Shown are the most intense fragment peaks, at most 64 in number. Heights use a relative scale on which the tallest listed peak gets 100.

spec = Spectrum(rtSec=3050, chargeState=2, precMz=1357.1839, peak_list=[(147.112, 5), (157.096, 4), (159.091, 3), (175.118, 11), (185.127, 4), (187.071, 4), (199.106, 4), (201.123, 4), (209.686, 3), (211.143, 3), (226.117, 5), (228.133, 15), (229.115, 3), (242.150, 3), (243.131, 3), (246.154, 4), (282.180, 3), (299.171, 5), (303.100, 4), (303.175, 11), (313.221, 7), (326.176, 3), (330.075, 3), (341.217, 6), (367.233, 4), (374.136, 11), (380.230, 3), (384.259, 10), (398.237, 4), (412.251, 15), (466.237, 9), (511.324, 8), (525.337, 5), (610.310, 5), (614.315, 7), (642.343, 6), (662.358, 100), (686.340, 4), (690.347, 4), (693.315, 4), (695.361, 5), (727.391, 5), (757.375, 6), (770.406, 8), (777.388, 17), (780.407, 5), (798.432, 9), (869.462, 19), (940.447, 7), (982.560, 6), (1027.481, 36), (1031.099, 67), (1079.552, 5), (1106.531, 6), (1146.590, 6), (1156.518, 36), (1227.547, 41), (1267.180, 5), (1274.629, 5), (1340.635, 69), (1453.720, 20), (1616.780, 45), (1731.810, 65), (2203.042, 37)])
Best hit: GVALAVTDAALDYILAESYDPVYGAR
Chance of being right: 0.99
Modifications: none
Monoisotopic mass: 2712.3647 Da
Share of listed intensity explained: 74%
Bonds covered: 22 of 25
Protein match: Chaperone protein ClpB1 (CLPB1, P42730)
Position in protein: 792-817
Taxon: Arabidopsis thaliana
Observed mass: 2712.353 Da
Order not fixed by the main ion series: G1-V2, T7-D8, P21-V22
Interpreted peaks: 157.096 b2; 175.118 y1; 185.127 internal-AL; 187.071 internal-DA; 201.123 internal-VT; 228.133 b3; 229.115 internal-LD; 246.154 y2; 303.175 y3; 313.221 a4; 341.217 b4; 384.259 a5; 412.251 b5; 466.237 y4; 511.324 b6; 662.358 y6; 727.391 b8; 777.388 y7; 798.432 b9; 869.462 b10; 940.447 y8; 982.560 b11; 1027.481 y9; 1079.552 b12-H2O; 1156.518 y10; 1227.547 y11; 1340.635 y12; 1453.720 y13; 1616.780 y14; 1731.810 y15; 2203.042 y20

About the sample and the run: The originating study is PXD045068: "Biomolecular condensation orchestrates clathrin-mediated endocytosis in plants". In terms of species, the sample is from Arabidopsis thaliana. The sample: strain: PSB-D; material: cell suspension culture. Cleaved with trypsin. Instrument used: Q Exactive.